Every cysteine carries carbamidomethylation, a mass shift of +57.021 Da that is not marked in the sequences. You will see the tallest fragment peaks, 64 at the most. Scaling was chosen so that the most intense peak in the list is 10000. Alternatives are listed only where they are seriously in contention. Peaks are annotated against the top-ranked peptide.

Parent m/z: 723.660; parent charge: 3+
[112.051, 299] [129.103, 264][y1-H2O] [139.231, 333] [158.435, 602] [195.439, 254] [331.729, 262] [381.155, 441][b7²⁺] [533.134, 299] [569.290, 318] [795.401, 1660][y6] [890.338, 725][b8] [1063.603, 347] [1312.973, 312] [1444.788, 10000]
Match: HGHNEADEPSATQPLM(ox)YQK
Confidence: 0.60
Neutral mass: 2167.958 Da

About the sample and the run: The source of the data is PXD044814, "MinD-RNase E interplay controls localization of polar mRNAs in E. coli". The sample originates from Escherichia coli. Experimental condition: strain: chi1488 (minicell-producing); material: minicells (cell poles); extract: anti-GFP pull-down of MS2-GFP-bound RNA, on-bead tryptic digest. Peptides were produced with trypsin as the protease. Acquisition instrument: Q Exactive Plus. These are deconvoluted peaks, so an ion of higher charge, the precursor included, can appear at its 1+ m/z.